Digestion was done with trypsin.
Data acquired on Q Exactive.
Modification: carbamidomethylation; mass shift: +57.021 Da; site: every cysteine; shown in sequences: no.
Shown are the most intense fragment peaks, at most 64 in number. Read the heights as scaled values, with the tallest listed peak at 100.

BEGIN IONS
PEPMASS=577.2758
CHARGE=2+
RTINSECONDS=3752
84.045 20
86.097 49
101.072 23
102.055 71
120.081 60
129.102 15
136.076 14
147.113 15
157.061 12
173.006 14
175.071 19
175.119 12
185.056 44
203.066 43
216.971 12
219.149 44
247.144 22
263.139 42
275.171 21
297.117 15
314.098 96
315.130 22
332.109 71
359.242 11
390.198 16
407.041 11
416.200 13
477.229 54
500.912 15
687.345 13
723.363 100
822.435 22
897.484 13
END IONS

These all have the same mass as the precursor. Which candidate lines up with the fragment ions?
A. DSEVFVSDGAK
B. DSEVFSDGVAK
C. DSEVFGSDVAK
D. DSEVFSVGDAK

(A)
Matches (b and y ions) = 8 for A, 5 for B, 5 for C and 6 for D.

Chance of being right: 0.90
Peak assignments: y1 at 147.113, y3 at 275.171, y4 at 390.198, y5 at 477.229, y7 at 723.363, y8 at 822.435, b2 at 203.066, b3 at 332.109, y1-H2O at 129.102, b2-H2O at 185.056, b3-H2O at 314.098, a2 at 175.071, int VF-CO at 219.149, int VF at 247.144, immonium E-H2O at 84.045, immonium E at 102.055, immonium F at 120.081